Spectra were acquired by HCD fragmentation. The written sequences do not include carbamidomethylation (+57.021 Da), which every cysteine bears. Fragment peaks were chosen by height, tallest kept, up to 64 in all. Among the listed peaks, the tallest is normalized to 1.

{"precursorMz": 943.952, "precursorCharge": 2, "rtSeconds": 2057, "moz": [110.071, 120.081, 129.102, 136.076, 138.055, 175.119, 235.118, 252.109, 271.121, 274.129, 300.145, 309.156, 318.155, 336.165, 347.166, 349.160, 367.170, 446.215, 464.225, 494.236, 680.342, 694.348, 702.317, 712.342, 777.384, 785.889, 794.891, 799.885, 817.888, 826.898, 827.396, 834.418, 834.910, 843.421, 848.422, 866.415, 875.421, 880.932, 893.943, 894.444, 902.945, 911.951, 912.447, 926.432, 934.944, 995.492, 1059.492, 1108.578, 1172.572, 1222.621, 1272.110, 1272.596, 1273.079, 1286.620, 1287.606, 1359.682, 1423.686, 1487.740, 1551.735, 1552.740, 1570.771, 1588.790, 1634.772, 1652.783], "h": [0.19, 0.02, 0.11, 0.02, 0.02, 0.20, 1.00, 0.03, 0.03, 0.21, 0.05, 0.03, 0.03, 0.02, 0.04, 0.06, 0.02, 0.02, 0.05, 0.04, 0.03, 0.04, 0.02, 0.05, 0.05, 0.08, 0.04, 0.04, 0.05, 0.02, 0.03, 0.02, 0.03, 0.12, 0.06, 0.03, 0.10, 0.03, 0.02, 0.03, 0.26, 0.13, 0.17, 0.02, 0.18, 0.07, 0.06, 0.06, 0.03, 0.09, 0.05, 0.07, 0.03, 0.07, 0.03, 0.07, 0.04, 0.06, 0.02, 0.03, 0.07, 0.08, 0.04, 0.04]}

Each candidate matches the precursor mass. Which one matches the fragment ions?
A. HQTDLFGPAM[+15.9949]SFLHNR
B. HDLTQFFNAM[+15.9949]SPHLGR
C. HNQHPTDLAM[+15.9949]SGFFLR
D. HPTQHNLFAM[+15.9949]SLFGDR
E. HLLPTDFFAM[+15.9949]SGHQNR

D, i.e. HPTQHNLFAM[+15.9949]SLFGDR. Matched b and y ions per candidate: 4 for A, 2 for B, 4 for C, 16 for D and 3 for E.

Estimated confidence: 99%
Ion assignments:
235.118  b(2)
175.119  y(1)
110.071  Imm-H
934.944  precursor-H2O++
912.447  precursor-CH4SO++ M+1
911.951  precursor-CH4SO++
843.421  y(15)-CH4SO++
875.421  y(15)++
1222.621  y(11)-CH4SO
1588.790  y(14)-CH4SO
1359.682  y(12)-CH4SO
995.492  y(9)-CH4SO
1286.620  y(11)
1487.740  y(13)-CH4SO
1059.492  y(9)
1108.578  y(10)-CH4SO
848.422  y(8)-CH4SO
349.160  internal TQH-H2O
777.384  y(7)-CH4SO
817.888  y(14)-H2O++
712.342  y(12)++
464.225  b(4)
494.236  y(4)
1652.783  y(14)
694.348  y(6)
794.891  y(14)-CH4SO++
347.166  y(3)
1423.686  y(12)
1634.772  y(14)-H2O
827.396  y(14)++ M+1
318.155  b(3)-H2O
680.342  y(12)-CH4SO++
1172.572  y(10)
252.109  internal HN
1552.740  y(13) M+1
866.415  y(15)-H2O++
1551.735  y(13)
367.170  internal TQH
336.165  b(3)
826.898  y(14)++
446.215  b(4)-H2O
120.081  Imm-F